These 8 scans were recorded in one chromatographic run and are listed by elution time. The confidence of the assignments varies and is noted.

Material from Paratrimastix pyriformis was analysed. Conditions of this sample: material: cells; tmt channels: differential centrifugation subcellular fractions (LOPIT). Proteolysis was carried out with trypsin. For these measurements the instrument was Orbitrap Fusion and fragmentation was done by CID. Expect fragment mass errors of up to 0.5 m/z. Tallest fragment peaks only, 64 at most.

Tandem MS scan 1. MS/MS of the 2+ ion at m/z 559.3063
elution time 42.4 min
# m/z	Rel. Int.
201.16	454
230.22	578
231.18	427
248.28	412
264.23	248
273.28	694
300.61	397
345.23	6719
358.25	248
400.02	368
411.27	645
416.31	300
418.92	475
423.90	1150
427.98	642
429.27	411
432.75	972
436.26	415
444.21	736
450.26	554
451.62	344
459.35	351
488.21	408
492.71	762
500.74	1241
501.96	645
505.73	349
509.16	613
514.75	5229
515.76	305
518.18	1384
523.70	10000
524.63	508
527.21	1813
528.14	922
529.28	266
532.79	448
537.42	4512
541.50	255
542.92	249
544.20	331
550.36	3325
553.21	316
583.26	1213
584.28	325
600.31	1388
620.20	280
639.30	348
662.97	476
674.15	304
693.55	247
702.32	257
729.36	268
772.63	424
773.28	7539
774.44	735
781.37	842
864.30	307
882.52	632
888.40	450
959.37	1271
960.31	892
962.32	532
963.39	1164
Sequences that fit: unassigned

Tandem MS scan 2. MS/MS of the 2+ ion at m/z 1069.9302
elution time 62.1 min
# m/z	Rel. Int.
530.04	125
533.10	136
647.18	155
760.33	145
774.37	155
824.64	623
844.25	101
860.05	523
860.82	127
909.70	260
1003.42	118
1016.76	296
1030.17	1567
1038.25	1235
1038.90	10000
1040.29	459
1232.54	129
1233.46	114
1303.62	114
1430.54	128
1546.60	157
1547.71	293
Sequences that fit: unassigned

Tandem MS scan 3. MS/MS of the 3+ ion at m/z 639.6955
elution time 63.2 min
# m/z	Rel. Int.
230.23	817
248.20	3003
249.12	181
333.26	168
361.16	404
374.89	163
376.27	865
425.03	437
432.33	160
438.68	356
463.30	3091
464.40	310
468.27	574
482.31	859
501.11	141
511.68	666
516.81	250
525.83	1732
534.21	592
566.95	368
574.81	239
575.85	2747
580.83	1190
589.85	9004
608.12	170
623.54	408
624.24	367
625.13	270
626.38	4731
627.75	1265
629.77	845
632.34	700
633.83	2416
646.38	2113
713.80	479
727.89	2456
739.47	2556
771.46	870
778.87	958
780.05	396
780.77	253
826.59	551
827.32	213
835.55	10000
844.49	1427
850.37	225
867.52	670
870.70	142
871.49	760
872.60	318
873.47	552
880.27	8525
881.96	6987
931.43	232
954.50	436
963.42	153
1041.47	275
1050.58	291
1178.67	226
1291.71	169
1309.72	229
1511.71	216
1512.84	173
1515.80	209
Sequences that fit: unidentified

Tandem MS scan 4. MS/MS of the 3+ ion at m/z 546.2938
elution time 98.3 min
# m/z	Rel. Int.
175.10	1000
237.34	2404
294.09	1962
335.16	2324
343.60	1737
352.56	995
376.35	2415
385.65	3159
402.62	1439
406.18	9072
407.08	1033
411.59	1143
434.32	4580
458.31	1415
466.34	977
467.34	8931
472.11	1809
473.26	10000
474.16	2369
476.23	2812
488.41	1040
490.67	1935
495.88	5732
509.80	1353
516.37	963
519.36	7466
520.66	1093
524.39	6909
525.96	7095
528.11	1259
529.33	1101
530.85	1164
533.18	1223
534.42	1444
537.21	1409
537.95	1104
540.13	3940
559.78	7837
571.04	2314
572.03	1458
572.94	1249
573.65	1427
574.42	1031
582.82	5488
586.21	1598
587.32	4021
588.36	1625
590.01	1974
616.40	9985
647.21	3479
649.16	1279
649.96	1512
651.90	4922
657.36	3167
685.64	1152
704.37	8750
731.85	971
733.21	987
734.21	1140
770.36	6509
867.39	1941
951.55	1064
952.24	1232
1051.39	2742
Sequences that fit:
  (+229.16)-K(+229.16)VSC(+57.02)TNPGC(+57.02)R 40%
Assigned peaks: 175.10 -> y1; 335.16 -> y2; 704.37 -> y6; 352.56 -> y6++; 951.55 -> y8; 476.23 -> y8++; 525.96 -> y9++; 587.32 -> b1; 651.90 -> b8++; 731.85 -> b9++; 472.11 -> y4-NH3; 467.34 -> b4++ or y8-H2O++; 588.36 -> b1 isotope

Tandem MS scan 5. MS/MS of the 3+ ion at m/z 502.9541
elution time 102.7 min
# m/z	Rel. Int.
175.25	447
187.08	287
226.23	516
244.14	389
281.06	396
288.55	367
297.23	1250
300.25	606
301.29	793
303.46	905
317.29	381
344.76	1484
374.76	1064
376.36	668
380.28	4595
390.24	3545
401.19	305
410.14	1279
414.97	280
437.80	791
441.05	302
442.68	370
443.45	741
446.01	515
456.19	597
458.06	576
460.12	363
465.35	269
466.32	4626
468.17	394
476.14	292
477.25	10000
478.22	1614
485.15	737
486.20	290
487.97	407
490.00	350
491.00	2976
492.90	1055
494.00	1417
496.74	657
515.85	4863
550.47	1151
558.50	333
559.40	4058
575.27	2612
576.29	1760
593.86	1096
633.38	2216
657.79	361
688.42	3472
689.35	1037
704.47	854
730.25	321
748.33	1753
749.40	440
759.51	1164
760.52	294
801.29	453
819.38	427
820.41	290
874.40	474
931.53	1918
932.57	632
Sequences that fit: no confident match

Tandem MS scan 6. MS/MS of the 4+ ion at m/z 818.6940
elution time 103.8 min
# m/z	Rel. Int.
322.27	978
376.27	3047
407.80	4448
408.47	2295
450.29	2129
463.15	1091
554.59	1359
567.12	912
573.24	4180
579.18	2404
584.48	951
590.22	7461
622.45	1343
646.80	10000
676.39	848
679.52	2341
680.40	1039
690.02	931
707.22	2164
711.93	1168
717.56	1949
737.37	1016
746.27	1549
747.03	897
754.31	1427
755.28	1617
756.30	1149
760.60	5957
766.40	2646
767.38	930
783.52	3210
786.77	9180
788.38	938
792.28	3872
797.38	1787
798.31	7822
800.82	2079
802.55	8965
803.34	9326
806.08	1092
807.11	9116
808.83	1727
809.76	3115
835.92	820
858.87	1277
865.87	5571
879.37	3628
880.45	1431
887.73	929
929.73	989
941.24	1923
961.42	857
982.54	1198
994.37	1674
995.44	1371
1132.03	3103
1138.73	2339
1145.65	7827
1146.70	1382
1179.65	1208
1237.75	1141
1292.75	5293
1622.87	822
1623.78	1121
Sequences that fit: unidentified

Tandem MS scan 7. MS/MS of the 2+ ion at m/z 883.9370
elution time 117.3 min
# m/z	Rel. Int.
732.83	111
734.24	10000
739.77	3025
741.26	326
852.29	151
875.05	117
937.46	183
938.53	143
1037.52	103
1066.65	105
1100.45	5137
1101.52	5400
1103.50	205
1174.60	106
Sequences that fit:
  (+42.01)-MQEYHVFDEIGK(+229.16) 60%
Assigned peaks: nothing assigned

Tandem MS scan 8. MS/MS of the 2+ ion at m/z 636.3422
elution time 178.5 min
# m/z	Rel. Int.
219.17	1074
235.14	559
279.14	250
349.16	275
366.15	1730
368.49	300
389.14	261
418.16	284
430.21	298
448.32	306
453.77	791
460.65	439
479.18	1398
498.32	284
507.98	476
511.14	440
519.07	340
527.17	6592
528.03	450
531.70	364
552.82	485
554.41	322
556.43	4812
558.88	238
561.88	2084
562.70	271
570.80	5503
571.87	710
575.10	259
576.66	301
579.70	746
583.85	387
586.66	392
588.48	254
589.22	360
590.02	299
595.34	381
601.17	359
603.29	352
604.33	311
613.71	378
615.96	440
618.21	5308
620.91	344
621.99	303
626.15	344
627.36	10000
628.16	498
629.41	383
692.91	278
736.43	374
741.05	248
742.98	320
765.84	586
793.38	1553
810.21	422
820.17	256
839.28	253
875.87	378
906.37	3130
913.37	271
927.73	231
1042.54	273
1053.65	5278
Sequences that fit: no peptide assigned